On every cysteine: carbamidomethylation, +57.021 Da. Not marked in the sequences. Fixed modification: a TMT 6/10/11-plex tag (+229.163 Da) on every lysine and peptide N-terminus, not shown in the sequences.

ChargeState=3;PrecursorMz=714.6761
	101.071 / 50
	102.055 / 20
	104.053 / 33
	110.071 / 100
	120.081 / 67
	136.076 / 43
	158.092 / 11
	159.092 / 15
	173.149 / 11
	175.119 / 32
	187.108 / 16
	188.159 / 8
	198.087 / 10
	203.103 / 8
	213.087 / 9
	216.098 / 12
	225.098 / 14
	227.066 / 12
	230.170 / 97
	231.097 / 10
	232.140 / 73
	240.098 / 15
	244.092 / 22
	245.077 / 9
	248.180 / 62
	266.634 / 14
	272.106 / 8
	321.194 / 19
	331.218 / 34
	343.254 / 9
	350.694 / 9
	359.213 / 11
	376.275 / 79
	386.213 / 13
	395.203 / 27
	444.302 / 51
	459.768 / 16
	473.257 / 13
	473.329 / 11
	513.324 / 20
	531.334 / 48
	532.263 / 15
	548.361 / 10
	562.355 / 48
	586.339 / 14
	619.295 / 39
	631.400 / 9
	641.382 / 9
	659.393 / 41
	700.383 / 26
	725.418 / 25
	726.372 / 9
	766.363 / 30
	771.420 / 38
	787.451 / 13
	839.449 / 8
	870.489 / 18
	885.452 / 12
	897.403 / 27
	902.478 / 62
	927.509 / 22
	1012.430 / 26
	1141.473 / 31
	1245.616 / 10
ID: TLSQQDVEDMFSHYGR, 0.99
Modified residues: only the fixed ones | Precursor mass error: +0.7 ppm | Protein: ELAV-like protein (LOC100695900, I3J570)
Ion assignments: 175.119 y1; 232.140 y2; 395.203 y3; 532.263 y4; 266.634 y4++; 619.295 y5; 766.363 y6; 897.403 y7; 1012.430 y8; 1141.473 y9; 331.218 b1; 444.302 b2; 531.334 b3; 659.393 b4; 787.451 b5; 902.478 b6; 1245.616 b9; 158.092 y1-NH3; 513.324 b3-H2O; 641.382 b4-H2O; 885.452 b6-NH3; 631.400 a4; 198.087 internal SQ-H2O; 216.098 internal SQ; 225.098 internal SH; 227.066 internal ED-H2O; 244.092 internal QD; 245.077 internal ED; 101.071 imm. Q; 102.055 imm. E; 104.053 imm. M; 110.071 imm. H; 120.081 imm. F; 136.076 imm. Y; 230.170 whole tag

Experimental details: Taxonomy: Oreochromis niloticus niloticus. enzyme=trypsin. Spectra from Q Exactive, fragmentation method HCD.